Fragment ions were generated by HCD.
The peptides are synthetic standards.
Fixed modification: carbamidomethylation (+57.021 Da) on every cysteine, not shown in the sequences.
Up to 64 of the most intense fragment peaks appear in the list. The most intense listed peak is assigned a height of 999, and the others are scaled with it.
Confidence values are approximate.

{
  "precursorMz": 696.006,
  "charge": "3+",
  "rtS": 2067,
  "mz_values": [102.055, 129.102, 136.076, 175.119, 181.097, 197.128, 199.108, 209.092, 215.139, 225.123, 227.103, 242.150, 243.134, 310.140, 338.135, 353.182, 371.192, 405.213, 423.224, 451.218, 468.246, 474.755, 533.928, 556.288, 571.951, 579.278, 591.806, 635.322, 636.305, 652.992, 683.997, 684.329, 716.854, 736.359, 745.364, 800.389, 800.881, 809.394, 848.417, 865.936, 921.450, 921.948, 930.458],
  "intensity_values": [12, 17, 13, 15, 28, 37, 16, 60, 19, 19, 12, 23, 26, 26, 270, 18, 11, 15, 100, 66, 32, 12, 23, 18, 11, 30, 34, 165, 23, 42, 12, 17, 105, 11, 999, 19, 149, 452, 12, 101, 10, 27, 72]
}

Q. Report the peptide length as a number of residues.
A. It contains 18 residues.

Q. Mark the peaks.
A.
y1 +R	175.119
y8^2	474.755
y9^2 +Y	556.288
y10^2 +A	591.806
y11^2 +S	635.322
y12^2 +Y	716.854
y13^2 +G	745.364
y14^2 +Q	809.394
y15^2 +L	865.936
y16^2 +E	930.458
y17^3 +P	652.992
b2 +EP	227.103
y13-18^2	736.359
y14-18^2	800.389
y14-17^2	800.881
y16-18^2	921.450
y16-17^2	921.948
b2-18	209.092
b3-18	338.135
b4-18	451.218
b5-18	579.278
b6-18	636.305
a1	102.055
a2	199.108
EL-28 internal	215.139
EL-18 internal	225.123
LQ internal	242.150
EL internal	243.134
ELQ-18 internal	353.182
ELQ internal	371.192
PELQ internal	468.246
immonium Y	136.076

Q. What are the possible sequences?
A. EPELQGYSAYSVSACRLR
Estimated confidence: 0.99